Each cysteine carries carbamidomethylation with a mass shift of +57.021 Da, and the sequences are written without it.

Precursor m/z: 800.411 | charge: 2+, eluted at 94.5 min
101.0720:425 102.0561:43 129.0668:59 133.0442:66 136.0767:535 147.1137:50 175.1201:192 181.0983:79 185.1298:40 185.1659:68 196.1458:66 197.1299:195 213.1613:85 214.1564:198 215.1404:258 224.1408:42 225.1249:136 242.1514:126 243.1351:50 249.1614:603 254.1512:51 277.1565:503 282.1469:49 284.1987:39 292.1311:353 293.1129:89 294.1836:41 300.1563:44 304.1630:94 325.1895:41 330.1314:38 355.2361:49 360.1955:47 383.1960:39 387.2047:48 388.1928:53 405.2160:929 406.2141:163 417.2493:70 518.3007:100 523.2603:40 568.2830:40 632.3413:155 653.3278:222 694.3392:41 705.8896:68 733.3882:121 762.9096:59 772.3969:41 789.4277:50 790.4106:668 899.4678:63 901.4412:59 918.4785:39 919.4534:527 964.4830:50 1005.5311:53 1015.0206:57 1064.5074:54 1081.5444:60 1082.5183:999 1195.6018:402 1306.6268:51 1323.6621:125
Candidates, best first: {"IYQIYEGTSQIQ(+0.98)R": "99%"}
Chemical formula: C71H110N18O24
Calculated monoisotopic mass: 1598.7940 Da
Protein's organism: Homo sapiens
Order not fixed by the main ion series: I1-Y2, S9-Q10
Identified fragments:
101.0720 425 Q immonium
102.0561 43 E immonium
129.0668 59 n/a
133.0442 66 n/a
136.0767 535 Y immonium
147.1137 50 n/a
175.1201 192 y1+
181.0983 79 n/a
185.1298 40 n/a
185.1659 68 n/a
196.1458 66 n/a
197.1299 195 n/a
213.1613 85 n/a
214.1564 198 int(QI-CO)
215.1404 258 int(IQ(+0.98)-CO)
224.1408 42 n/a
225.1249 136 n/a
242.1514 126 int(QI)
243.1351 50 int(IQ(+0.98))
249.1614 603 a2+
254.1512 51 n/a
277.1565 503 b2+
282.1469 49 n/a
284.1987 39 n/a
292.1311 353 int(YQ)
293.1129 89 int(YE)
294.1836 41 n/a
300.1563 44 n/a
304.1630 94 y2+
325.1895 41 n/a
330.1314 38 n/a
355.2361 49 n/a
360.1955 47 n/a
383.1960 39 n/a
387.2047 48 b3-H2O+
388.1928 53 b3-NH3+
405.2160 929 b3+
406.2141 163 n/a
417.2493 70 y3+
518.3007 100 b4+
523.2603 40 n/a
568.2830 40 int(YQIY)
632.3413 155 y5+
653.3278 222 y11-H2O++
694.3392 41 n/a
705.8896 68 n/a
733.3882 121 y6+
762.9096 59 n/a
772.3969 41 y7-H2O+
789.4277 50 n/a
790.4106 668 y7+
899.4678 63 n/a
901.4412 59 y8-H2O+
918.4785 39 n/a
919.4534 527 y8+
964.4830 50 n/a
1005.5311 53 n/a
1015.0206 57 n/a
1064.5074 54 y9-H2O+
1081.5444 60 n/a
1082.5183 999 y9+
1195.6018 402 y10+
1306.6268 51 y11-NH3+
1323.6621 125 y11+

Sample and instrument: The biological source of the sample is Homo sapiens. Recorded for this sample: method: Q Exactive, LC-MS/MS. The proteins were cleaved with trypsin. Fragmentation was carried out by HCD.